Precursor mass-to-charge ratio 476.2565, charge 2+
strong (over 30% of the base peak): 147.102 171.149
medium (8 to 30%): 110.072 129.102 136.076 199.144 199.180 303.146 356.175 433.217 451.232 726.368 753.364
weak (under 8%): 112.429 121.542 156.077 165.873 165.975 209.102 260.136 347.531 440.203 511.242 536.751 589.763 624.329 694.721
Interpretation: VVELAHFH
ID confidence: 99%
Competing matches: n/a
Theoretical neutral mass: 950.4974 Da
Precursor error: +1.1 ppm
Bond coverage: 6 of 7
Measured neutral mass: 950.498 Da
Specificity: one end was not made by the enzyme
What each peak is: 110.072 imm(H), 156.077 y1, 171.149 a2, 199.144 b2, 303.146 y2, 356.175 int. AHF, 440.203 y3, 451.232 int. ELAH, 511.242 y4, 624.329 y5, 753.364 y6

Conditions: This one is from Bacillus amyloliquefaciens. Digestion was done with trypsin. Spectra were acquired on Q Exactive.